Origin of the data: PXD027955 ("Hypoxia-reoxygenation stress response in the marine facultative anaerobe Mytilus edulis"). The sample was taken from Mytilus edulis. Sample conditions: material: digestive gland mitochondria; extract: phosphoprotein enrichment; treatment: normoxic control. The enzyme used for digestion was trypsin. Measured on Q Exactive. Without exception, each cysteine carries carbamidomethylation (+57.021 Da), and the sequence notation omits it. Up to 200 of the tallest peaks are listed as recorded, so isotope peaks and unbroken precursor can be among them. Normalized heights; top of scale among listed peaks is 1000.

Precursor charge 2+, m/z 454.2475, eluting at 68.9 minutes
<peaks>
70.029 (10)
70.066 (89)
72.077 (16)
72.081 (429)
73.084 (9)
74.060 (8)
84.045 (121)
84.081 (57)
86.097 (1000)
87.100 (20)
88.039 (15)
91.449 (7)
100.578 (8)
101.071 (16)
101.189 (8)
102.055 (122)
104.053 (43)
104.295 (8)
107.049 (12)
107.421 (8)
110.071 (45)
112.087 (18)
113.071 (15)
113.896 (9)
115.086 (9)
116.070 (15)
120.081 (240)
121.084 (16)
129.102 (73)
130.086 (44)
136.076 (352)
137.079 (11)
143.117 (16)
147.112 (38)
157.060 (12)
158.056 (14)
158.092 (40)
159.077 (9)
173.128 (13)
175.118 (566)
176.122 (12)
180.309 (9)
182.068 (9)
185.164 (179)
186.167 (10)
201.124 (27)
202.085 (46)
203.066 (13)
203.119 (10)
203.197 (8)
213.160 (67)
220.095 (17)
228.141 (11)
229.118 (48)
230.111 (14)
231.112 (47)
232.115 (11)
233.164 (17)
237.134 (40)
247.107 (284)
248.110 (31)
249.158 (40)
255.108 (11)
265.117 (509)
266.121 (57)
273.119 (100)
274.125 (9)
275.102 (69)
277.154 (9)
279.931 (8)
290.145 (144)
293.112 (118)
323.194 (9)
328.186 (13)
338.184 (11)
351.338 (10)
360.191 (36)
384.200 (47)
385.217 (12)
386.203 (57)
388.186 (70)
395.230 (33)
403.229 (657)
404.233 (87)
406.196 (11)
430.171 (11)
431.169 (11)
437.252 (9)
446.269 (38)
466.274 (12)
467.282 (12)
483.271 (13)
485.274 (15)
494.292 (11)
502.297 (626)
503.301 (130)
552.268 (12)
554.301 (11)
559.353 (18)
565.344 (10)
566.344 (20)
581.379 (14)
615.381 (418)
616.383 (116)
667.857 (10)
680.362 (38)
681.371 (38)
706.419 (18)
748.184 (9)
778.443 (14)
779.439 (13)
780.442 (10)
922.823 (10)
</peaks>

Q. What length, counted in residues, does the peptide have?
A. Number of residues: 7.

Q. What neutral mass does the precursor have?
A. The expression (m/z − 1.00728) × 2 evaluates to 906.480 Da.

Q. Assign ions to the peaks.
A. y1 +R 175.118; y2 +D 290.145; y3 +I 403.229; y4 +V 502.297; y5 +L 615.381; y6 +Y 778.443; b2 +EY 293.112; b3 +L 406.196; y1-NH3 158.092; y2-NH3 273.119; y3-H2O 385.217; y3-NH3 386.203; y4-NH3 485.274; b2-H2O 275.102; b3-H2O 388.186; a1 102.055; a2 265.117; int(LV-CO) 185.164; int(ID-CO) 201.124; int(LV) 213.160; int(ID) 229.118; int(YL-CO) 249.158; int(YL) 277.154; int(VID) 328.186; V immonium 72.081; E-H2O immonium 84.045; L/I immonium 86.097; D immonium 88.039; R-NH3 immonium 112.087; Y immonium 136.076; V immonium 13C 73.084; L/I immonium 13C 87.100; Y immonium 13C 137.079; y1 13C 176.122; int(LV-CO) 13C 186.167; a2 13C 266.121; y2-NH3 13C 274.125; y3 13C 404.233; y4 13C 503.301; y5 13C 616.383

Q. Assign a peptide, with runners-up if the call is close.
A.
* EYLVIDR, 99%
Further peaks fit a co-eluting peptide: VHFVAEGEVTFK, 3+, precursor 454.91. Ions: y1 147.112; b2 237.134; b3 384.200; y3 395.230; b4 483.271; y4 494.292; y6 680.362